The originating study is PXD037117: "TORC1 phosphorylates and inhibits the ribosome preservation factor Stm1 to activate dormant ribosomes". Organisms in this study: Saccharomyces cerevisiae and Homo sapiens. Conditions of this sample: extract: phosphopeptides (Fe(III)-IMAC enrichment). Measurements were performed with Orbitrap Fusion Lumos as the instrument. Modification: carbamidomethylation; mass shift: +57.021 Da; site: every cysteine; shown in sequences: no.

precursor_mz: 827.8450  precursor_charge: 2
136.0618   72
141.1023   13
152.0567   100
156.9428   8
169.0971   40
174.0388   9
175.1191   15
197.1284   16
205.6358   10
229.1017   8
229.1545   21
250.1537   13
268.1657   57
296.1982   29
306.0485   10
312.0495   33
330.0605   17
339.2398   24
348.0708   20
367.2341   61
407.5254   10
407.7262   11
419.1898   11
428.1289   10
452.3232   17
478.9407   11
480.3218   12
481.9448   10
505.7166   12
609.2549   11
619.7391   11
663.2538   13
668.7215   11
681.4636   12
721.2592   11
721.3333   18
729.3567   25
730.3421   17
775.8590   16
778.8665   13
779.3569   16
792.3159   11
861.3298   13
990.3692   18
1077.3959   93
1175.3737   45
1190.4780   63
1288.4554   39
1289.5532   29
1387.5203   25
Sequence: APVVISES(+79.97)EEDEDR
Conf.: 98%
Also possible: none close
Elemental formula: C64H104N17O32P
Precursor error: -1.0 ppm
Matched intensity: 57%
Cleavages seen: 7 of 13
Measured neutral mass: 1653.675 Da
Order not shown by the fragments: A1-P2, S6-E9, E10-D11, E12-D13
What each peak is: 141.10 -> a2, 169.10 -> b2, 175.12 -> y1, 197.13 -> internal PV, 250.15 -> b3-18, 268.17 -> b3, 296.20 -> internal PVV, 339.24 -> a4, 367.23 -> b4, 419.19 -> y3, 452.32 -> a5, 480.32 -> b5, 663.25 -> y5, 778.87 -> p-98^2, 779.36 -> p-98^2 M+1, 861.33 -> y7-98, 990.37 -> y8-98, 1077.40 -> y9-98, 1175.37 -> y9, 1190.48 -> y10-98, 1288.46 -> y10, 1289.55 -> y11-98, 1387.52 -> y11